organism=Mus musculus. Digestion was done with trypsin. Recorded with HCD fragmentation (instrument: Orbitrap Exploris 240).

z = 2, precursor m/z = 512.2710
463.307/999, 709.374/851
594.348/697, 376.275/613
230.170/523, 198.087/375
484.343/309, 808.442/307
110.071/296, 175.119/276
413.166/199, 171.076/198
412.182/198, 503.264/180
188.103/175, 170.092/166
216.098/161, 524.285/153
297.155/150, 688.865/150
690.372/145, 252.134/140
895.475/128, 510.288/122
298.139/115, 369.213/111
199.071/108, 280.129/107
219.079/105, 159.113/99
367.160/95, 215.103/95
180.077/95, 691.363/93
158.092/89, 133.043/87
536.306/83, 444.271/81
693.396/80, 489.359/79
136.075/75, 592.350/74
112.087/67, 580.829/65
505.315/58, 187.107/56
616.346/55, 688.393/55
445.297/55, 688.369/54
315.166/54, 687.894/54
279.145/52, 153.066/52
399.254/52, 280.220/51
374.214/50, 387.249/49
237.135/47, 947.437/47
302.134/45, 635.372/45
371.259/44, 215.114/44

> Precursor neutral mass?
1022.527 Da. Working: subtract the proton mass 1.00728 from the m/z, then multiply by 2.

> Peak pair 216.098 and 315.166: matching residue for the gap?
The difference is 99.068, which corresponds to valine (V), residue mass 99.068.

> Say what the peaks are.
376.275 is y1 +K[+229.1629] | 463.307 is y2 +S | 594.348 is y3 +M | 709.374 is y4 +D | 808.442 is y5 +V | 895.475 is y6 +S | 216.098 is b2 +QS | 315.166 is b3 +V | 445.297 is y2-18 | 691.363 is y4-18 | 198.087 is b2-18 | 199.071 is b2-17 | 297.155 is b3-18 | 298.139 is b3-17 | 412.182 is b4-18 | 413.166 is b4-17 | 188.103 is a2 | 503.264 is precursor-18^2 | 159.113 is int(SV-28) | 187.107 is int(SV) | 215.103 is int(VD) | 219.079 is int(MS) | 302.134 is int(SVD) | 230.170 is whole tag

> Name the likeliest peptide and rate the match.
QSVDMSK[+229.1629]
Confidence: 99%
Could also be: none

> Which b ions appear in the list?
b2 and b3.

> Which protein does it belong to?
Adrenodoxin, mitochondrial (Fdx1, P46656), residues 180 to 186.

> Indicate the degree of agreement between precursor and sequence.
By calculation the m/z is 512.2707, which means an error of +0.5 ppm.